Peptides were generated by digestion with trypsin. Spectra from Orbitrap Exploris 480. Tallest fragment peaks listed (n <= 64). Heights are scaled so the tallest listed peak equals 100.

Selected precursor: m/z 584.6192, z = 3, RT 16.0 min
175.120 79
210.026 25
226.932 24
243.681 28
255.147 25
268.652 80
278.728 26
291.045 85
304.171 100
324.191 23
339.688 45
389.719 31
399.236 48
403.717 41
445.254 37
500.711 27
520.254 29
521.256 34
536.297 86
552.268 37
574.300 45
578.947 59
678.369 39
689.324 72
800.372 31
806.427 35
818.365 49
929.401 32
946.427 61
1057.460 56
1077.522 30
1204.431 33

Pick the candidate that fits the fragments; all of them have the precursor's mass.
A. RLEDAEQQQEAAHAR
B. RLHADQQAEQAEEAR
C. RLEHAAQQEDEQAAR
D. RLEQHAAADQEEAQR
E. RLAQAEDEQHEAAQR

Option C: RLEHAAQQEDEQAAR.

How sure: 99%
Annotation: b5++ at 304.171; b4+ at 536.297; b4++ at 268.652; y1+ at 175.120; y6+ at 689.324; y8+ at 946.427; precursor-NH3+++ at 578.947; y9-NH3+ at 1057.460; y7+ at 818.365; b3+ at 399.236; b6++ at 339.688; y5+ at 574.300; b7++ at 403.717; b6+ at 678.369; y4+ at 445.254; b7+ at 806.427; y8-NH3+ at 929.401